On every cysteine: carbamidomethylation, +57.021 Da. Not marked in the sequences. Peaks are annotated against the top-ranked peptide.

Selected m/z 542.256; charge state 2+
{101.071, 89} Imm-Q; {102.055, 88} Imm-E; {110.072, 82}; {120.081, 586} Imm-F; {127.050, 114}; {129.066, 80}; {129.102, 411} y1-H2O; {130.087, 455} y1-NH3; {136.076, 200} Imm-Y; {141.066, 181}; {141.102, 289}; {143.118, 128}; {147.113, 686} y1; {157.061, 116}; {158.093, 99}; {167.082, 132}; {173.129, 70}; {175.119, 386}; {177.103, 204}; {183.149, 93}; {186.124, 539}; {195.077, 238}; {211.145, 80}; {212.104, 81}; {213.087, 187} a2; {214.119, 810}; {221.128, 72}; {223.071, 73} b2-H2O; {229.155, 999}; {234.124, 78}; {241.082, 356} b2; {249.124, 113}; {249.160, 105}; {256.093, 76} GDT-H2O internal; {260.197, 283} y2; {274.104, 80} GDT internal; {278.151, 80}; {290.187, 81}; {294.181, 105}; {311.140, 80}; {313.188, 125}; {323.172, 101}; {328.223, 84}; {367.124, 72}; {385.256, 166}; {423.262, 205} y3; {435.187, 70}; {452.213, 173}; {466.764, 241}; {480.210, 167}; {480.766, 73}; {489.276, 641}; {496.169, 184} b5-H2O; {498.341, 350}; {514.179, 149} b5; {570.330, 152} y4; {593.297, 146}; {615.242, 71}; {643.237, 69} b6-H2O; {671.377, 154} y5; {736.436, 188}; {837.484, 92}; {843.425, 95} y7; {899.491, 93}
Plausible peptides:
1) (pyro)-QEGDTFYIK: 99%
Elemental formula: C50H70N10O17; Theoretical neutral mass: 1082.4920 Da; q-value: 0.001; From protein: Cellular retinoic acid-binding protein 2 (CRABP2, P29373); Residues: 46-54; Protein's organism: Homo sapiens; Neutral mass: 1082.497 Da

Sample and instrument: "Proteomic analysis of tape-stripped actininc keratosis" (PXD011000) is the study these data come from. This one is from Homo sapiens. Sample details: material: skin stratum corneum (tape strip); clinical group: actinic keratosis lesion. The enzyme used for digestion was trypsin. Instrument: Q Exactive (fragmentation by HCD).